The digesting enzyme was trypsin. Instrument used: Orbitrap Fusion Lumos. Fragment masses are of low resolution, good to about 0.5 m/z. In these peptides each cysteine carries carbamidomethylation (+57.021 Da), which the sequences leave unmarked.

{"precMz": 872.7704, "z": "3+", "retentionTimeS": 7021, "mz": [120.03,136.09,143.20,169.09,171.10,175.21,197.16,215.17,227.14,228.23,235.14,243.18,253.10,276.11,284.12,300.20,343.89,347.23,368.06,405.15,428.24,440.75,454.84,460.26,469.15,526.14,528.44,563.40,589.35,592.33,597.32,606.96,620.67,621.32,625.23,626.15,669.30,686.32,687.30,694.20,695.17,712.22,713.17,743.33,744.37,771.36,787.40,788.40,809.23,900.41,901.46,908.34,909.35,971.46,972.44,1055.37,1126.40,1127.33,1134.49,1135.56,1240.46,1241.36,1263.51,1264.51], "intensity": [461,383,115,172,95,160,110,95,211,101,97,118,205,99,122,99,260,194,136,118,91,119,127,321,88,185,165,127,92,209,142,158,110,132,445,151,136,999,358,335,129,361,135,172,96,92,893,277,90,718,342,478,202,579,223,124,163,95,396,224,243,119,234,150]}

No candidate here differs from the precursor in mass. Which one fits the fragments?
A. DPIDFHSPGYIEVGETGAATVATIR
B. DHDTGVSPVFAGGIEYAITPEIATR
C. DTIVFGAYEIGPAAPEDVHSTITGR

B. Matches (b and y ions) = 9 for A, 30 for B and 3 for C.

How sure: 99%
Fragment annotation: 276.11 (y2) | 347.23 (y3) | 460.26 (y4) | 589.35 (y5) | 686.32 (y6) | 787.40 (y7) | 900.41 (y8) | 971.46 (y9) | 1134.49 (y10) | 1263.51 (y11) | 253.10 (b2) | 368.06 (b3) | 469.15 (b4) | 235.14 (b4 2+) | 526.14 (b5) | 625.23 (b6) | 712.22 (b7) | 809.23 (b8) | 405.15 (b8 2+) | 908.34 (b9) | 454.84 (b9 2+) | 1055.37 (b10) | 528.44 (b10 2+) | 1126.40 (b11) | 592.33 (b12 2+) | 1240.46 (b13) | 620.67 (b13 2+) | 669.30 (y6-NH3) | 694.20 (b7-H2O) | 120.03 (imm(F)) | 136.09 (imm(Y)) | 626.15 (b6 13C) | 687.30 (y6 13C) | 695.17 (b7-H2O 13C) | 713.17 (b7 13C) | 788.40 (y7 13C) | 901.46 (y8 13C) | 909.35 (b9 13C) | 972.44 (y9 13C) | 1127.33 (b11 13C) | 1241.36 (b13 13C) | 1264.51 (y11 13C)